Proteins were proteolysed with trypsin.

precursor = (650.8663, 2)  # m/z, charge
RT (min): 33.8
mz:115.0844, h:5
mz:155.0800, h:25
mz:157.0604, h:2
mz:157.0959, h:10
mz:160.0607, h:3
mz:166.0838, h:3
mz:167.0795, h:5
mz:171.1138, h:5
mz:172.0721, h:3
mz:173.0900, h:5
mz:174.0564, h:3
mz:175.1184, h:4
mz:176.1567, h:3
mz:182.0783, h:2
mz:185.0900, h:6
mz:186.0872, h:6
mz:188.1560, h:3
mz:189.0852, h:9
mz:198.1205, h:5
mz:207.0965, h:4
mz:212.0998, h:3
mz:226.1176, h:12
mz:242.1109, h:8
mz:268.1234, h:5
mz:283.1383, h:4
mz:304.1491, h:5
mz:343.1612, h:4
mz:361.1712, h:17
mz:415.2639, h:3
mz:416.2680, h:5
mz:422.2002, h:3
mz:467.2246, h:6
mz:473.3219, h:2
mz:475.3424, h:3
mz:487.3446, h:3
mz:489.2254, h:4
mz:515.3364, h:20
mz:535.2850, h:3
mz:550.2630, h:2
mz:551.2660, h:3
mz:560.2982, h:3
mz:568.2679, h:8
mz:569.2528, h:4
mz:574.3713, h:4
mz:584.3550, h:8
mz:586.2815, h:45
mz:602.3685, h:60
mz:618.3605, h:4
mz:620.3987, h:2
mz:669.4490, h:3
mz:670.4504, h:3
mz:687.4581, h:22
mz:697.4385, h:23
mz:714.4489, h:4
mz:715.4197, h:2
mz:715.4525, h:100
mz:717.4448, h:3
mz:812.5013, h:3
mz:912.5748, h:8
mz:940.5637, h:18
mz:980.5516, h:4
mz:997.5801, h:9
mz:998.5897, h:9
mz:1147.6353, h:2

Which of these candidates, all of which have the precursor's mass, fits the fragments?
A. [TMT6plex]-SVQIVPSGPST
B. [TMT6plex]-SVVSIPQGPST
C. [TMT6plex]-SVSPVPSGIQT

Best fit: B

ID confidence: 99%
Fragment annotation:
155.0800 int. GP
157.0959 int. PS-CO
167.0795 int. PS-H2O
185.0900 int. PS
186.0872 int. QG
189.0852 y2-H2O
207.0965 y2
226.1176 int. PQ
242.1109 int. GPS
283.1383 int. PQG
304.1491 y3
343.1612 y4-H2O
361.1712 y4
416.2680 b2
467.2246 int. PQGPS
487.3446 a3
489.2254 y5
515.3364 b3
568.2679 y6-H2O
569.2528 y6-NH3
574.3713 a4
584.3550 b4-H2O
586.2815 y6
602.3685 b4
687.4581 a5
697.4385 b5-H2O
715.4525 b5
812.5013 b6
940.5637 b7
980.5516 b8-NH3
997.5801 b8
998.5897 b8 13C